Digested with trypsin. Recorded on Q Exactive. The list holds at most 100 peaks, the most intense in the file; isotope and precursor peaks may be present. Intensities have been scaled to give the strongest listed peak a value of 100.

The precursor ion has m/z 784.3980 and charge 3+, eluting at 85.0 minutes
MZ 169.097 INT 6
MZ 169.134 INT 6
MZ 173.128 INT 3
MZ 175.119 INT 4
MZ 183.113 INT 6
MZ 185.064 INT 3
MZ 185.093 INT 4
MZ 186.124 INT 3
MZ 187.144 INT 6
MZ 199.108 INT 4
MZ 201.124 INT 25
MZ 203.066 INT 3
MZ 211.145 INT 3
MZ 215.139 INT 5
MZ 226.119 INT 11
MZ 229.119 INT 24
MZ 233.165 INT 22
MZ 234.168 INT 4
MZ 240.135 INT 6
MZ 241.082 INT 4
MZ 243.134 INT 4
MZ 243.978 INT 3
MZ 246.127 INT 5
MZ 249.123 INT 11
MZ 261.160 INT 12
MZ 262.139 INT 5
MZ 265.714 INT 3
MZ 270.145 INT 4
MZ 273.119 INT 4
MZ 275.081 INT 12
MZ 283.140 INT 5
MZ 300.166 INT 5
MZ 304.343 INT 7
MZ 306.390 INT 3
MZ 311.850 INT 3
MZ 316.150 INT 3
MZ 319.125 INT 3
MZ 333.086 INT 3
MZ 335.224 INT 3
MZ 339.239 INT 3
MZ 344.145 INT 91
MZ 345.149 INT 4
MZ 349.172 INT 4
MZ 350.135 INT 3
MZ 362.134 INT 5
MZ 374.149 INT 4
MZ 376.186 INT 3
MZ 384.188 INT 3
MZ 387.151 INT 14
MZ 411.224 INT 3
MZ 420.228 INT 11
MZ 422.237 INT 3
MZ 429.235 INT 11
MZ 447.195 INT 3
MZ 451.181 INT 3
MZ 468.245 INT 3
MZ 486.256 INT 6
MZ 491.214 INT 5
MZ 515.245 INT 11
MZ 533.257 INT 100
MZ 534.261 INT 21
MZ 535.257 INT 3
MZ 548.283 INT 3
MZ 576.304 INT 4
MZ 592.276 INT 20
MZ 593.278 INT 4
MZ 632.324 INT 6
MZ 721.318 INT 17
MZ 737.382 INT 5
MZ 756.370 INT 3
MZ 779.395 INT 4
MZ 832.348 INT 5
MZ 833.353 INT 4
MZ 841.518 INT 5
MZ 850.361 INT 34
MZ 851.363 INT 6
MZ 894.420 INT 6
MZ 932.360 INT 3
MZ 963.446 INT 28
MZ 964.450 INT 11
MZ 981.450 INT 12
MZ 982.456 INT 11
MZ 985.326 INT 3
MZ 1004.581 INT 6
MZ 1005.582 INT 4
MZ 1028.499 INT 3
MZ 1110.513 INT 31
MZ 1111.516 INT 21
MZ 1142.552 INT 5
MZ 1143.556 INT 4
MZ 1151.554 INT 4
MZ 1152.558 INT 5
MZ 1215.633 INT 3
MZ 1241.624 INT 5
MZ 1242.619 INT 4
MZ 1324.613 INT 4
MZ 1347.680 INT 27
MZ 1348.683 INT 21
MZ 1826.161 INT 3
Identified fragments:
- 262.139: y2
- 349.172: y3
- 533.257: y5
- 632.324: y6
- 779.395: y7
- 894.420: y8
- 981.450: y9
- 1151.554: y11
- 1347.680: y13
- 229.119: b2
- 344.145: b3
- 515.245: y5-H2O
- 963.446: y9-H2O
- 201.124: a2
- 316.150: a3
- 185.093: int PS
- 203.066: int SD
- 233.165: int LF-CO
- 249.123: int FT
- 261.160: int LF
- 273.119: int TGN
- 300.166: int GNK
- 350.135: int SDF
- 376.186: int DLF
- 387.151: int PSSD
- 491.214: int DDLF
- 234.168: int LF-CO isotope
- 345.149: b3 isotope
- 534.261: y5 isotope
- 964.450: y9-H2O isotope
- 982.456: y9 isotope
- 1152.558: y11 isotope
- 1348.683: y13 isotope
Peptide: LDDLFTGNKPVGLSDFVPSSDK
Confidence in the match: 99%
Molecular formula: C105H163N25O36
Share of listed intensity explained: 56%
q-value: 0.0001
Neutral mass: 2350.172 Da
Apparently also in the isolation window: EKIDPATLC[+57.0215]NVFIEEGDC[+57.0215]IK (3+, m/z 784.38): y3 420.228, b4 486.256, y4 535.257, y5 592.276, y6 721.318, y7 850.361, y9 1110.513, b10 1142.552, b11 1241.624